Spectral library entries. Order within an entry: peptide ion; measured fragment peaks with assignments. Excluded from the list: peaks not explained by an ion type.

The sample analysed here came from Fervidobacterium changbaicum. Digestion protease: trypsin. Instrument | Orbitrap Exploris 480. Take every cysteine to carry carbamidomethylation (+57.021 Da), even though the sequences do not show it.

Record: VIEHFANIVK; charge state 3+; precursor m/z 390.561
BEGIN PEAKS
120.081=100 Imm-F
129.102=59 y1-H2O
130.086=14 y1-NH3
147.113=26 y1
185.165=20 a2
246.182=9 y2
380.193=6 int. IEH
414.739=21 y7++
479.260=6 b4
544.347=8 y5
691.417=18 y6
828.474=8 y7
END PEAKS
Match confidence: 99%

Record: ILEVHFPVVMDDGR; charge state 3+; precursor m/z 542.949
BEGIN PEAKS
120.081=22 Imm-F
169.134=7 int. PV-CO
175.119=6 y1
197.128=7 int. PV
199.180=42 a2
227.176=13 b2
232.140=49 y2
237.135=10 int. VH
243.133=6 int. LE
257.140=9 int. HF-CO
285.136=17 int. HF
347.168=28 y3
348.167=16 int. EVH-H2O
356.213=5 b3
366.177=29 int. EVH
384.202=8 int. VHF
462.192=19 y4
479.260=11 int. LEVH
513.248=11 int. EVHF
592.346=10 b5
593.236=39 y5
692.305=35 y6
739.412=24 b6
757.382=8 y13++
791.373=8 y7
888.424=100 y8
935.530=8 b8
1035.491=22 y9
END PEAKS
Match confidence: 99%